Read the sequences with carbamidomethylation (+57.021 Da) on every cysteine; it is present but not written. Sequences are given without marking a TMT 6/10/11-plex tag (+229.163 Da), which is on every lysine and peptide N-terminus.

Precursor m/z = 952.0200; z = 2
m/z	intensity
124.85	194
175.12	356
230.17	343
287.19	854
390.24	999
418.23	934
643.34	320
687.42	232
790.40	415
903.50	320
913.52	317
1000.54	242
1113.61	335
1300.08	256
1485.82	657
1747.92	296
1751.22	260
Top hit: GMPQFLSPEAQSLLR, probability 99%
Mods: only the fixed ones
Formula: C82[13C]4H140N21[15N]O24S
Monoisotopic mass: 1902.0236 Da
Explained intensity: 86%
Bonds covered: 8 of 14
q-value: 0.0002
Specificity: one end was not made by the enzyme
Residues whose order the peaks leave open: P3-Q4, P8-E9, A10-L14
Fragment ions: y1 (175.12); tag ion (230.17); b1 (287.19); a2 (390.24); b2 (418.23); b4 (643.34); y6 (687.42); b5 (790.40); b6 (903.50); y8 (913.52); y9 (1000.54); y10 (1113.61); y13 (1485.82)

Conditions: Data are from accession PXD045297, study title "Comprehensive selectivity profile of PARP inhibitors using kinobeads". The analysed material came from Homo sapiens. Sample conditions: material: lysate mix of HEK293, K-562, HepG2 cells and placenta; method: kinobeads pull-down, TMT labelled. The proteins underwent trypsin digestion.